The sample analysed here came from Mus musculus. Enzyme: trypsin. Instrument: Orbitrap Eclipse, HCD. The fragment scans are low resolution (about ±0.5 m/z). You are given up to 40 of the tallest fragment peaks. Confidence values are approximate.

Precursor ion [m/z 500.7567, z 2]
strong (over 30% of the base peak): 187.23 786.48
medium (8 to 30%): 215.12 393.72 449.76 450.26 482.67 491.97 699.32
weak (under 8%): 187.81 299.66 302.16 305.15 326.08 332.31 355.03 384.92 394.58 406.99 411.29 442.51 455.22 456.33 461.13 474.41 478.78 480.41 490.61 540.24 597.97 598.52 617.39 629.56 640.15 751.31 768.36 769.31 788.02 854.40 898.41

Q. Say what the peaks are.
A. 332.31 is y3 +ANK, 461.13 is y4 +E, 299.66 is y5²⁺ +H, 699.32 is y6 +T, 786.48 is y7 +S, 393.72 is y7²⁺, 450.26 is y8²⁺ +I, 215.12 is b2 +TI, 302.16 is b3 +S, 540.24 is b5 +TH, 854.40 is b8 +EAN, 768.36 is y7-H2O, 769.31 is y7-NH3, 187.23 is a2, 491.97 is parent-H2O²⁺

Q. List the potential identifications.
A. TISTHEANK 99%

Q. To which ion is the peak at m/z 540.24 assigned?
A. The peak at m/z 540.24 is assigned to b5, which represents the first 5 residues (TISTH), charge 1+.

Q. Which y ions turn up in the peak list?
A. y3, y4, y5, y6, y7 and y8.